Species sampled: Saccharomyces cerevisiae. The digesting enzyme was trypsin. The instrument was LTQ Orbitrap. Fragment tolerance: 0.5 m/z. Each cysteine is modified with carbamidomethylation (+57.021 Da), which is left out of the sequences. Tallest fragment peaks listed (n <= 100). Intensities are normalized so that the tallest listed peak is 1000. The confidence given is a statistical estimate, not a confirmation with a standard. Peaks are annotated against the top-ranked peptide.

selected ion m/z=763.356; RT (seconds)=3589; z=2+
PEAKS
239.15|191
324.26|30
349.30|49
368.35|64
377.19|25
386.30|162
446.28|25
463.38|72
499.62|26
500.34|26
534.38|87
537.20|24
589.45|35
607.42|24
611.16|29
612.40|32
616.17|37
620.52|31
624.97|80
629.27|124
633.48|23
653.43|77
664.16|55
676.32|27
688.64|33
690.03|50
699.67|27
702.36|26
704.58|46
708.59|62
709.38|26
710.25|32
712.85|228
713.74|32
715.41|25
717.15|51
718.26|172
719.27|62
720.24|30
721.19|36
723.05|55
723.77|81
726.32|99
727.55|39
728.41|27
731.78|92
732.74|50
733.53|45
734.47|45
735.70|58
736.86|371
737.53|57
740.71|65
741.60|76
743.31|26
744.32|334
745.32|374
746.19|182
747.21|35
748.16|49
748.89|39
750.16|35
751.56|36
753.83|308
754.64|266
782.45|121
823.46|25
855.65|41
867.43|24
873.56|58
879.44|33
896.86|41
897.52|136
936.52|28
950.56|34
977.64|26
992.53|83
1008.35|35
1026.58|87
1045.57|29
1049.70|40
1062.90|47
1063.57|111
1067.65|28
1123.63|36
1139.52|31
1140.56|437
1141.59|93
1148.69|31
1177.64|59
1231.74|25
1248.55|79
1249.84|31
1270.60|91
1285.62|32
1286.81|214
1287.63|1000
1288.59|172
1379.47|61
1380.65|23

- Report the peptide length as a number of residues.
  Its length is 13 residues.

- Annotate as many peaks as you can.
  [(653.43, "y6"), (782.45, "y7 +E"), (897.52, "y8 +D"), (1026.58, "y9 +E"), (1140.56, "y10 +N"), (1287.63, "y11 +F"), (712.85, "y12 2+ +H"), (239.15, "b2 +TH"), (386.30, "b3 +F"), (500.34, "b4 +N"), (629.27, "b5 +E"), (744.32, "b6 +D"), (879.44, "y8-H2O"), (1270.60, "y11-NH3"), (726.32, "b6-H2O"), (1141.59, "y10 isotope"), (1288.59, "y11 isotope")]

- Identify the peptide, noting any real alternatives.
  #1 THFNEDELANAMK[Label:13C(6)] (prob. 0.99)

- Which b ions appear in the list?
  b2, b3, b4, b5 and b6.

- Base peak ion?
  That peak, m/z 1287.63, is y11: the last 11 residues (FNEDELANAMK), charge 1+.